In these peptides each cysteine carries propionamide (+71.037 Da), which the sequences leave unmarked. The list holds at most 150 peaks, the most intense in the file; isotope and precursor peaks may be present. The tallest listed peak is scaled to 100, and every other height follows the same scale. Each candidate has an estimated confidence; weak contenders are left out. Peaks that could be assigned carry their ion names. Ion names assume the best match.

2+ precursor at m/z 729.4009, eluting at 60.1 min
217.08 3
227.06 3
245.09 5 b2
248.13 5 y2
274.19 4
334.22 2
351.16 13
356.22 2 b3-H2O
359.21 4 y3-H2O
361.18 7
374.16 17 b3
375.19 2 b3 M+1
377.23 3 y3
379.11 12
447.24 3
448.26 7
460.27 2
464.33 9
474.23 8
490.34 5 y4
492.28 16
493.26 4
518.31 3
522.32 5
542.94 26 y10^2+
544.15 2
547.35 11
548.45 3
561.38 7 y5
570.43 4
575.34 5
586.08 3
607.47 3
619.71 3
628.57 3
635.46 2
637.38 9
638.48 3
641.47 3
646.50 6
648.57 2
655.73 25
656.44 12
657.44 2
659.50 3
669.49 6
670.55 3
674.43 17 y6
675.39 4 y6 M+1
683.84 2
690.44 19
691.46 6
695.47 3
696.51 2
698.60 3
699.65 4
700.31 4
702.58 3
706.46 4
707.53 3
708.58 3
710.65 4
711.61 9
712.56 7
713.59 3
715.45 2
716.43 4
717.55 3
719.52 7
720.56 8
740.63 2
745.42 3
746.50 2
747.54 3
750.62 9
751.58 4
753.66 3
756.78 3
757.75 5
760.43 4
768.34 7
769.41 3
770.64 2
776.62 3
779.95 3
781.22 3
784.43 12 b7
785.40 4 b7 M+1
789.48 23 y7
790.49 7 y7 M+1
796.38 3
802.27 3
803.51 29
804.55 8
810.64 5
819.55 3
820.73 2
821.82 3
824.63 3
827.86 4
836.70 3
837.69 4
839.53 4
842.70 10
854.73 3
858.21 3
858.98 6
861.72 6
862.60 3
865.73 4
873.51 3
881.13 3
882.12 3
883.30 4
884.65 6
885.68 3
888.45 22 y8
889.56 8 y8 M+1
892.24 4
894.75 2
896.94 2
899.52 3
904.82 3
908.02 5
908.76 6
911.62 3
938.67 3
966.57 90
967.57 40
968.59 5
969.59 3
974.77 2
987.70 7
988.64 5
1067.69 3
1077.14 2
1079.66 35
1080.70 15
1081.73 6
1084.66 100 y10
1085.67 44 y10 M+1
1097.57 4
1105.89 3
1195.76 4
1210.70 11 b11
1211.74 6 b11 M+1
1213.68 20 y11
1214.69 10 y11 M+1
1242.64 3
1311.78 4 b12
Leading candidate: FPEPVVDLAIETK - 99%
Error: +4.0 ppm | Intensity explained: 33% | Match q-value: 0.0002 | Order not shown by the fragments: F1-P2, P4-V5

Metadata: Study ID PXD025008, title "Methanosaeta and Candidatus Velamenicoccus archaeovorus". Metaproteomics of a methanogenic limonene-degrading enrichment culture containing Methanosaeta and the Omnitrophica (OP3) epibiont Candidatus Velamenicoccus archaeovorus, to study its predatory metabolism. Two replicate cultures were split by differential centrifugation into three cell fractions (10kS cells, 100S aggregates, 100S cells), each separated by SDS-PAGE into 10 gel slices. Proteins were proteolysed with trypsin. Mass spectrometer LTQ Orbitrap Velos, fragmentation CID. Fragment masses are of low resolution, good to about 0.5 m/z.